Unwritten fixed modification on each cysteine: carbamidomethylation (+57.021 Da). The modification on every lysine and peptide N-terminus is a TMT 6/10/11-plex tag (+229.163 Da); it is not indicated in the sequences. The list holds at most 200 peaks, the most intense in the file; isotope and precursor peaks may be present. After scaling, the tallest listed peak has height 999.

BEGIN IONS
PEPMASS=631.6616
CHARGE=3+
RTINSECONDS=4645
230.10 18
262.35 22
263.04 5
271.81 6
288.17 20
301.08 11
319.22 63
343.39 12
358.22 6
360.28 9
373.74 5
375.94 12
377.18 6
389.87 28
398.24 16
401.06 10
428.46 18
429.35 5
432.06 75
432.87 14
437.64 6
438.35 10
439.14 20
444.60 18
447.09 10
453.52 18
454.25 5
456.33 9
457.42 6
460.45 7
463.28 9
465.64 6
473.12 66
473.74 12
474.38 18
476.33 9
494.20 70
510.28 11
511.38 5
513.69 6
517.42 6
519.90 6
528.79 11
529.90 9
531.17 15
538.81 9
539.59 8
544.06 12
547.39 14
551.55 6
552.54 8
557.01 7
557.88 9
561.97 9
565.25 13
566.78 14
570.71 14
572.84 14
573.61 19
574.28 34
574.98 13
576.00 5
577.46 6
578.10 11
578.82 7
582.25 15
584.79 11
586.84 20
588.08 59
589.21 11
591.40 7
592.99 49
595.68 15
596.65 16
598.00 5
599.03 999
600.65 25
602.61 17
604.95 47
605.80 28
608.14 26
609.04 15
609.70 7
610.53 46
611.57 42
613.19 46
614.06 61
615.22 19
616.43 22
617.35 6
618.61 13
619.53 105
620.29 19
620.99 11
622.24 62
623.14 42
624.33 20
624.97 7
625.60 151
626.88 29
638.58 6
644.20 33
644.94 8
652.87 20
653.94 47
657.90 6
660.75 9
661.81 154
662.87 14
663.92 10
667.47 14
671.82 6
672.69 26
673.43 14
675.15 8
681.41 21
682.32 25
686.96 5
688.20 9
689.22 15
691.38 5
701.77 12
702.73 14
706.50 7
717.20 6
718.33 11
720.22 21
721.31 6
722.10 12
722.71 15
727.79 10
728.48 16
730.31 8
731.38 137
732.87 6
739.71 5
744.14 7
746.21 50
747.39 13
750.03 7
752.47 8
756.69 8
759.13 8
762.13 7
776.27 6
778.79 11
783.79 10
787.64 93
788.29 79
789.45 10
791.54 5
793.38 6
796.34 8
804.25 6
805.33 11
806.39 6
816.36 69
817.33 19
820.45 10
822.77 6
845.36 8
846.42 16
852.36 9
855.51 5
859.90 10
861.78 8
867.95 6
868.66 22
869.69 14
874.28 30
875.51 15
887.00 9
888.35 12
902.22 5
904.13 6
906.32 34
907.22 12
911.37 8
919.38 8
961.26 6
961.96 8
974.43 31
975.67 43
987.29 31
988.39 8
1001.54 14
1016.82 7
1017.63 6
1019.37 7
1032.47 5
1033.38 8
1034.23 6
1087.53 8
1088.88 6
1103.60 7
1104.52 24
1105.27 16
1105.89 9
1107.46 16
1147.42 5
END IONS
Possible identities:
- PAGSSTSGLCGTGVLGSR, confident
PTMs: only the fixed ones
Molecular formula: C74[13C]4H134N23[15N]O28S
Theoretical neutral mass: 1891.9625 Da
Precursor error: +0.3 ppm
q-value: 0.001
From protein: Proline-rich coiled-coil 2B (Prrc2b, F8WHT3)
Protein's organism: Mus musculus
Precursor neutral mass: 1891.963 Da
Order not fixed by the main ion series: P1-G8, G11-V14, S17-R18
Marked peaks:
  432.06 y4
  432.87 y4 M+1
  494.20 b9²⁺
  625.60 prec-H2O³⁺
  672.69 b13-H2O²⁺
  731.38 b14²⁺
  746.21 y8
  747.39 y8 M+1
  787.64 b15²⁺
  816.36 b16²⁺
  874.28 b8
  906.32 y9
  907.22 y9 M+1
  987.29 b9
  988.39 b9 M+1

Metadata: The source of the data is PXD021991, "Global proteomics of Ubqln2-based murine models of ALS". Organisms in this study: Homo sapiens and Mus musculus. The sample: material: hippocampus; tmt channels: Ubqln2 knockout and wild type littermates mixed; method: TMT10-plex SPS-MS3, Orbitrap Fusion; fraction: 6. Protease: trypsin. Fragmentation by CID. Fragments were measured at unit resolution, so match them within 0.5 m/z.